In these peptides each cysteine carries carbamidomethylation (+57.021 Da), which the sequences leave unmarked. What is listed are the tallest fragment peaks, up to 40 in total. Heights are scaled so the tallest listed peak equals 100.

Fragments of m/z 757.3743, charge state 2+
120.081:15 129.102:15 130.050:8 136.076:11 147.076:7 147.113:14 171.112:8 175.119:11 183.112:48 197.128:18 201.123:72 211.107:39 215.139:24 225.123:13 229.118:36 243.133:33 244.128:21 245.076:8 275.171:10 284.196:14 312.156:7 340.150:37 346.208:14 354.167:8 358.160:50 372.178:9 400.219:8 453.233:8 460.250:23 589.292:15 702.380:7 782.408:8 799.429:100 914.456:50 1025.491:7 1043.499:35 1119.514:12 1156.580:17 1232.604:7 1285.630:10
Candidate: DIELEDPLENAGAK - very high
Modified residues: none
Monoisotopic mass: 1512.7308 Da
Measured neutral mass: 1512.734 Da
Residues the ladder does not order: D1-I2, G12-A13
Peaks accounted for:
147.11 y1
275.17 y3
346.21 y4
460.25 y5
589.29 y6
702.38 y7
799.43 y8
400.22 y8^2
914.46 y9
1043.50 y10
1156.58 y11
1285.63 y12
229.12 b2
358.16 b3
129.10 y1-H2O
782.41 y8-NH3
1025.49 y10-H2O
211.11 b2-H2O
340.15 b3-H2O
453.23 b4-H2O
201.12 a2
215.14 int(IE-CO)
225.12 int(IE-H2O)
243.13 int(IE)
245.08 int(ED)
354.17 int(ELE-H2O)
372.18 int(ELE)

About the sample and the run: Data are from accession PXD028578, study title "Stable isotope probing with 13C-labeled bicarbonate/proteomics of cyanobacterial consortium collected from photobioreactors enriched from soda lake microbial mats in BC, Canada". Experimental condition: organism: cyanobacterial consortium (Candidatus Phormidium alkaliphilum with heterotrophic bacteria); material: cell pellet; treatment: 13C-bicarbonate (2% 13C); setting: stirred photobioreactor, 16:8 h light:dark. Proteins were digested with trypsin. Data were collected with HCD fragmentation on Q Exactive.